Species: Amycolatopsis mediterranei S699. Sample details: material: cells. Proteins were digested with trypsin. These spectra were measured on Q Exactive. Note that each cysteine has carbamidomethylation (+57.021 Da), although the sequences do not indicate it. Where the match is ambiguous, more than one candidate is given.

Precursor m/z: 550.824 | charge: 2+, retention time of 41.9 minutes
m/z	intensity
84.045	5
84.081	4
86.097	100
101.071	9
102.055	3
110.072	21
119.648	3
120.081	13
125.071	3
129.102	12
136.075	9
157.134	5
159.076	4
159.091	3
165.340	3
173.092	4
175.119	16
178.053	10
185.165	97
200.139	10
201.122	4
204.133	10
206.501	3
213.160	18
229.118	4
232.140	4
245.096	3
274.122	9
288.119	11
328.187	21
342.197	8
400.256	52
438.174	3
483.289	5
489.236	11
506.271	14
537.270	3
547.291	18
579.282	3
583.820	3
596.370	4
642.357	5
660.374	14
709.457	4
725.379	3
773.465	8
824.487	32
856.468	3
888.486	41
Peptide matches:
  VIDLIM(ox)PVGK, 99%
Backbone bonds with an ion: 6 of 9 | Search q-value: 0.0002 | From protein: Transcription termination factor Rho (rho, A0A9R0P577) | Protein positions: 401-410 | Organism: Amycolatopsis mediterranei | Measured neutral mass: 1099.633 Da | Order not fixed by the main ion series: V1-I2, P7-V8, G9-K10
Peak labels:
| m/z | ion |
|---|---|
| 204.133 | y2 +GK |
| 400.256 | y4 +PV |
| 547.291 | y5 +M(ox) |
| 660.374 | y6 +I |
| 773.465 | y7 +L |
| 888.486 | y8 +D |
| 213.160 | b2 +VI |
| 328.187 | b3 +D |
| 129.102 | y1-H2O |
| 483.289 | y5-CH4SO |
| 709.457 | y7-CH4SO |
| 824.487 | y8-CH4SO |
| 185.165 | a2 |
| 201.122 | internal ID-CO |
| 229.118 | internal ID |
| 245.096 | internal M(ox)P |
| 489.236 | internal DLIM(ox) |
| 84.081 | imm. K-NH3 |
| 86.097 | imm. L/I |